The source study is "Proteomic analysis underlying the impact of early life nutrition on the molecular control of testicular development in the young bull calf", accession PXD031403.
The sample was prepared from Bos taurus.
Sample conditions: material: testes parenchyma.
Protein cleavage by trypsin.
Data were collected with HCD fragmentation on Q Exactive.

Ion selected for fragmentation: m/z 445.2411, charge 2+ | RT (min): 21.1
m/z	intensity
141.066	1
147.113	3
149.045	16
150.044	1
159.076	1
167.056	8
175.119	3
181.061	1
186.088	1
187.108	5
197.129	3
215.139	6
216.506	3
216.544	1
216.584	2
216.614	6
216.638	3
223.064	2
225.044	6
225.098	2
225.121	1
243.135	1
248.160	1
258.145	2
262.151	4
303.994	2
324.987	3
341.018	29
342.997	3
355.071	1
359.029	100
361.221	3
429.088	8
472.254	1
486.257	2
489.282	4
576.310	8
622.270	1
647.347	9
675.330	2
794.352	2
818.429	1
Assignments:
ion	m/z
y1	175.119
y2	262.151
y3	361.221
y4	489.282
y5	576.310
y6	647.347
b2	243.135
y4-17	472.254
b2-18	225.121
a2	215.139
Peptide: ELASQVSR - secure, 99%
Calculated mass: 888.4665 Da | Precursor mass error: +1.3 ppm | Matched intensity: 16% | Bond coverage: 6 of 7 | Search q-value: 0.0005 | Protein match: Nucleolar RNA helicase 2 (DDX21, A4FV23) | Protein's organism: Bos taurus | Observed mass: 888.468 Da | Stretches of unproven order: E1-L2